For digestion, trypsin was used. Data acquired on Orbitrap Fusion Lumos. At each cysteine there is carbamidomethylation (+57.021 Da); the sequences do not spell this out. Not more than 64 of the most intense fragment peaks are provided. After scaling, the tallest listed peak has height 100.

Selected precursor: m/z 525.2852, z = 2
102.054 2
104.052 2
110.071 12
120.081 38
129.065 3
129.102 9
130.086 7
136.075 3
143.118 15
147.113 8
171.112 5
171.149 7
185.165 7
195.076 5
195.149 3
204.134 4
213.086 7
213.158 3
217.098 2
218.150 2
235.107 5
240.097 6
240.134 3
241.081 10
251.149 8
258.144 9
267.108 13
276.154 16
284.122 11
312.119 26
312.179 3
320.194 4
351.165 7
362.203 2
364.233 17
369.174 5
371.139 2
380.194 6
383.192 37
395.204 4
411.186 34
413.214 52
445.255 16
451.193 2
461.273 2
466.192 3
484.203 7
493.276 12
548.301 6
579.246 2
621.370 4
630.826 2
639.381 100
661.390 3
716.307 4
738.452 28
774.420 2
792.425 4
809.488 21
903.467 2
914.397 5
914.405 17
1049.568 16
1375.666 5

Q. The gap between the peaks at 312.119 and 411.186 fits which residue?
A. Gap 99.067: valine (V), residue mass 99.068.

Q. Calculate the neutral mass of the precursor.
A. 1048.556 Da, the result of (m/z minus 1.00728) times 2.

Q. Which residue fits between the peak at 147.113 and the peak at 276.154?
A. The gap equals 129.041 and corresponds to glutamate (E), which has a residue mass of 129.043.

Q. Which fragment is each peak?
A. y1 +K at 147.113 | y2 +E at 276.154 | y3 +H at 413.214 | y5 +LL at 639.381 | y5++ at 320.194 | y6 +V at 738.452 | y7 +A at 809.488 | b2 +[-17.0265]-QE at 241.081 | b3 +A at 312.119 | b4 +V at 411.186 | b7 +LLH at 774.420 | y1-H2O at 129.102 | y1-NH3 at 130.086 | y2-H2O at 258.144 | y3-H2O at 395.204 | y5-H2O at 621.370 | a2 at 213.086 | a3 at 284.122 | a4 at 383.192 | p at 1049.568 | int AV-CO at 143.118 | int AV at 171.112 | int VL-CO at 185.165 | int VL at 213.158 | int LH at 251.149 | int HE at 267.108 | int LLH at 364.233 | int LHE at 380.194 | int LLHE at 493.276 | Imm-E at 102.054 | Imm-H at 110.071

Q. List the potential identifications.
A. [-17.0265]-QEAVLLHEK [near certain]

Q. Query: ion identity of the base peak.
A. The ion y5 accounts for m/z 639.381: the last 5 residues (LLHEK), charge 1+.

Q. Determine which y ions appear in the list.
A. y1, y2, y3, y5, y6 and y7.

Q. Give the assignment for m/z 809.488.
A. That's y7 at m/z 809.488, in other words the last 7 residues (AVLLHEK), charge 1+.

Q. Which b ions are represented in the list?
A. b2, b3, b4 and b7.